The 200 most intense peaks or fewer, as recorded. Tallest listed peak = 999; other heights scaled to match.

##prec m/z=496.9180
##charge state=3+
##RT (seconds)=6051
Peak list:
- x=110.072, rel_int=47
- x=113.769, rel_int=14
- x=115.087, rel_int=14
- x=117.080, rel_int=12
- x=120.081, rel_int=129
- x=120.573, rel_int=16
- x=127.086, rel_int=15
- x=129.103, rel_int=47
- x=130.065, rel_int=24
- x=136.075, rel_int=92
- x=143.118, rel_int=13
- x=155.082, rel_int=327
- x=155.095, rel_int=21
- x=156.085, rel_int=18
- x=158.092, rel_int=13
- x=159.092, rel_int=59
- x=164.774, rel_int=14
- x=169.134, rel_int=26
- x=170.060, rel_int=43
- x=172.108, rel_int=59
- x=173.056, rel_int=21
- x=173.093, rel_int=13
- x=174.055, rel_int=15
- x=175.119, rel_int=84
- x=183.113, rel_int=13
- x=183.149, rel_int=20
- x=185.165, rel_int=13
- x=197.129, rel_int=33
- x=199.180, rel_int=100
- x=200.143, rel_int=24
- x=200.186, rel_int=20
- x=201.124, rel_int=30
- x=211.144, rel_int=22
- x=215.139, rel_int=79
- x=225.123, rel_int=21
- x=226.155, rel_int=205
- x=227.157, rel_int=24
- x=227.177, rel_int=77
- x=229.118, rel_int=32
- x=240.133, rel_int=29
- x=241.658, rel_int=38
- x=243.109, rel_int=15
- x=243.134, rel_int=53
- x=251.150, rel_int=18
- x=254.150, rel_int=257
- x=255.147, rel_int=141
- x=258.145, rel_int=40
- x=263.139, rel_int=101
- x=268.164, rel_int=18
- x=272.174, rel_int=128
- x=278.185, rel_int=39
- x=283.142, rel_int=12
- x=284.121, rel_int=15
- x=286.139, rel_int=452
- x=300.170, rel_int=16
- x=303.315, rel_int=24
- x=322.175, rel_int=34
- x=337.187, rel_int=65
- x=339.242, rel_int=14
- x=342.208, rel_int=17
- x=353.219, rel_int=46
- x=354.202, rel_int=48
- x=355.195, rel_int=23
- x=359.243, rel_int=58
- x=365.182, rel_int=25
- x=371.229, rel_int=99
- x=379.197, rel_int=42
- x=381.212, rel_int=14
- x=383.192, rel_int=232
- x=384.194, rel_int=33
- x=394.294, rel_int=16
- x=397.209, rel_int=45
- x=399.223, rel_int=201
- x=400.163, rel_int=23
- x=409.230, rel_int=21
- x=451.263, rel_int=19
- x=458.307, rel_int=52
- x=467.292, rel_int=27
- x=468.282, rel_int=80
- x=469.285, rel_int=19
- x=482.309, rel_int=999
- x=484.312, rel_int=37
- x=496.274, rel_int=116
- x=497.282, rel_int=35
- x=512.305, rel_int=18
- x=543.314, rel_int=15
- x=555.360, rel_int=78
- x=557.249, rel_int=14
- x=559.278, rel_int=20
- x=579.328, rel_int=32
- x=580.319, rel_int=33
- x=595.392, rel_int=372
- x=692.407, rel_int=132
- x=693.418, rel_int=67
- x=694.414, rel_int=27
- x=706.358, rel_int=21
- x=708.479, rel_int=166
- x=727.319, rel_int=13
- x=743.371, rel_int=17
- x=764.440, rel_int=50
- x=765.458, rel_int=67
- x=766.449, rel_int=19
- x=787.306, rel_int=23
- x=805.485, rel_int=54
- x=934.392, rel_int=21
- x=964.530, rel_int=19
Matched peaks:
175.119 → y1
359.243 → y3
458.307 → y4
555.360 → y5
278.185 → y5++
409.230 → y7++
964.530 → y8
787.306 → b6
934.392 → b7
158.092 → y1-NH3
342.208 → y3-NH3
557.249 → b9-NH3++
110.072 → immonium H
120.081 → immonium F
Best match: NC(+57.02)LHFDFPVALR (0.90)
Modified residues: carbamidomethylation on C2
Chemical formula: C68H101N19O17S
Share of listed intensity explained: 9%
Bonds covered: 7 of 11
Residues the ladder does not order: N1-H4, A10-L11

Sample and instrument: Digestion: trypsin. Fragmentation used: HCD.